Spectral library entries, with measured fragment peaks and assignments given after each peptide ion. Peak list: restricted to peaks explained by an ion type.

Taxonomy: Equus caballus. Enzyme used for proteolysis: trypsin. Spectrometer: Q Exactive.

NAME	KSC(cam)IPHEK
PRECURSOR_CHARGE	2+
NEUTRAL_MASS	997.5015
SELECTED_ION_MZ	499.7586
870.415  26 y7
783.379  11 y6
510.267  100 y4
492.256  15 y4-18
413.215  18 y3
364.162  22 internal PHE
276.156  19 y2
267.109  12 internal HE
258.145  30 y2-18
248.070  14 internal SC(cam)
235.119  79 internal PH
207.124  28 internal PH-28
147.113  13 y1
130.087  19 y1-17
Confidence: confident, 99%

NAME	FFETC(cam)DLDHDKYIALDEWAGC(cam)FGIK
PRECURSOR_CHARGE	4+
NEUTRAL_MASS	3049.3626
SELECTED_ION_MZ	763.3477
1182.523  6 y10
1067.495  6 y9
938.454  13 y8
752.377  53 y7
681.340  54 y6
624.317  7 y5
464.287  17 y4
424.188  5 b3
422.150  7 internal GC(cam)FG
365.127  8 internal GC(cam)F
348.193  4 internal YIA
317.219  16 y3
300.155  5 internal ALD
295.144  24 b2
289.097  5 internal AGC(cam)
277.155  6 internal YI
277.118  10 internal FE
267.149  91 a2
260.198  7 y2
249.160  14 internal YI-28
249.124  8 internal FE-28
245.077  6 internal DE
229.118  7 internal DL
218.059  5 internal GC(cam)
201.124  4 internal DL-28
185.129  11 internal IA
159.092  100 immonium W
157.134  8 internal IA-28
147.113  15 y1
136.076  18 immonium Y
133.043  7 immonium C(cam)
130.086  9 y1-17
Confidence: confident, 99%

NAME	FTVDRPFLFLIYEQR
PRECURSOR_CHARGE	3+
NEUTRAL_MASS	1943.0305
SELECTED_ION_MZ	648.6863
1123.594  25 b9
976.521  26 b8
821.450  26 y6
708.369  53 y5
595.283  83 y4
432.221  23 y3
303.178  65 y2
221.129  36 a2
175.119  95 y1
136.076  100 immonium Y
Confidence: confident, 99%

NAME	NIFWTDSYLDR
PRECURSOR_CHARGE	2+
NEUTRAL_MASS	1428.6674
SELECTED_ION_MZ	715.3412
1202.547  20 y9
1055.478  23 y8
869.400  17 y7
768.352  9 y6
653.325  27 y5
375.203  11 b3
334.155  7 internal FW
306.161  7 internal FW-28
228.134  33 b2
200.139  100 a2
175.119  58 y1
159.092  15 immonium W
158.093  8 y1-17
136.076  24 immonium Y
Confidence: confident, 99%

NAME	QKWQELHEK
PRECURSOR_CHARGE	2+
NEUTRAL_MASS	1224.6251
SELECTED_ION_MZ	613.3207
1062.502  5 b8-17
969.480  49 y7
951.466  7 y7-18
933.463  8 b7-17
795.421  8 b6-18
783.401  16 y6
766.374  17 y6-17
765.389  8 y6-18
682.332  8 b5-18
655.344  21 y5
557.271  7 internal WQEL
554.273  4 b4-17
553.288  4 b4-18
526.299  24 y4
509.234  7 internal ELHE
508.254  6 internal QELH
444.189  9 internal WQE
443.241  15 b3
426.213  14 b3-17
413.215  58 y3
395.204  5 y3-18
380.193  22 internal ELH
362.183  9 internal ELH-18
315.145  12 internal WQ
276.156  23 y2
267.109  38 internal HE
258.145  40 y2-18
251.150  17 internal LH
249.099  8 internal HE-18
240.134  74 b2-17
239.150  100 b2-18
239.114  7 internal HE-28
223.156  5 internal LH-28
159.092  39 immonium W
147.113  23 y1
130.087  23 y1-17
Confidence: confident, 99%